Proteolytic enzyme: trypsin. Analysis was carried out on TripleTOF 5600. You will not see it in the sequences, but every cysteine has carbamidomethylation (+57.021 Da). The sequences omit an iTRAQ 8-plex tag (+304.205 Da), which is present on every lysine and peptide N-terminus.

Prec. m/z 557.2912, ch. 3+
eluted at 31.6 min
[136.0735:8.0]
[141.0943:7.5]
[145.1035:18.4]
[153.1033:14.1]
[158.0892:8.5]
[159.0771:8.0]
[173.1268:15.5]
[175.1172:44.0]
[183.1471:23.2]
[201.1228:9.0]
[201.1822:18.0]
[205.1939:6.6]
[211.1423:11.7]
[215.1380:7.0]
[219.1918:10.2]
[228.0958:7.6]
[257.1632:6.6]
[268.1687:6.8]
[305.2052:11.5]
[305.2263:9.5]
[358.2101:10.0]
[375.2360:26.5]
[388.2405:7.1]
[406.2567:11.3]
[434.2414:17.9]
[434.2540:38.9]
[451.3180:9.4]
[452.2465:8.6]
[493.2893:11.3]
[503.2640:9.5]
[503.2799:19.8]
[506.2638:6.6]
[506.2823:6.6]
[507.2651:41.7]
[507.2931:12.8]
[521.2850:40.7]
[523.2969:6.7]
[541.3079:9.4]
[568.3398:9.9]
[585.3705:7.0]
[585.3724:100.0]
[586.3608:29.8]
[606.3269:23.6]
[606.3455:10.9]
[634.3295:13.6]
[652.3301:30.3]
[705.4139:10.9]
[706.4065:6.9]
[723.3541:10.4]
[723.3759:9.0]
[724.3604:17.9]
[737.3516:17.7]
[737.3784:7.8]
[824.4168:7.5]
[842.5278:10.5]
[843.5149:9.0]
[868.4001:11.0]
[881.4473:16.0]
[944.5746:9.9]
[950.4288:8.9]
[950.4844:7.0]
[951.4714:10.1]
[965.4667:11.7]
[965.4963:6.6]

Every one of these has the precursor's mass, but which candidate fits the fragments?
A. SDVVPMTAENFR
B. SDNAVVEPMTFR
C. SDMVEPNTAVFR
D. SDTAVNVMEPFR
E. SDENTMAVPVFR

A fits best.

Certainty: firm, 98%
Assignments: 175.1172 is y(1), 507.2651 is b(2), 606.3455 is b(3), 705.4139 is b(4), 737.3516 is y(6), 868.4001 is y(7), 965.4667 is y(8)